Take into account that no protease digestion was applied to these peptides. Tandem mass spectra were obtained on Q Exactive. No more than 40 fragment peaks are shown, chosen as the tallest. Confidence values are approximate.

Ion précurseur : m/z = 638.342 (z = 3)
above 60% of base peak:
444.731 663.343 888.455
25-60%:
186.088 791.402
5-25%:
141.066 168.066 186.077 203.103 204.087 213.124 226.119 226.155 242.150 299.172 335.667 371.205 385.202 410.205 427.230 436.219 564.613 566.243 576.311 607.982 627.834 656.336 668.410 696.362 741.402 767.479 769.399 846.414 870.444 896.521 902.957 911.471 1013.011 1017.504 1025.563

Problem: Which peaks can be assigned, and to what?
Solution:
| m/z | ion |
|---|---|
| 576.311 | y5 |
| 663.343 | y6 +S |
| 791.402 | y7 +Q |
| 888.455 | y8 +P |
| 444.731 | y8++ |
| 1017.504 | y9 +E |
| 186.088 | b2 +AN |
| 299.172 | b3 +L |
| 427.230 | b4 +Q |
| 668.410 | b6 +KI |
| 767.479 | b7 +V |
| 896.521 | b8 +E |
| 1025.563 | b9 +E |
| 870.444 | y8-H2O |
| 436.219 | y8-NH3++ |
| 410.205 | b4-NH3 |
| 226.119 | int PQ |
| 242.150 | int LQ |

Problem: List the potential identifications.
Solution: ANLQKIVEEPQSNRSVT
Confidence: 0.99

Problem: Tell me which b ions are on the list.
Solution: b2, b3, b4, b6, b7, b8 and b9.

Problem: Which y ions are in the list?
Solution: y5, y6, y7, y8 and y9.

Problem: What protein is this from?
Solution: Serine/threonine-protein kinase OSR1 (Oxsr1, Q6P9R2, Mus musculus), residues 484 to 500 (other genes whose proteins hold it: 1).

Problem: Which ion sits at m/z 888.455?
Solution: m/z 888.455 = y8; the last 8 residues (PQSNRSVT), charge 1+.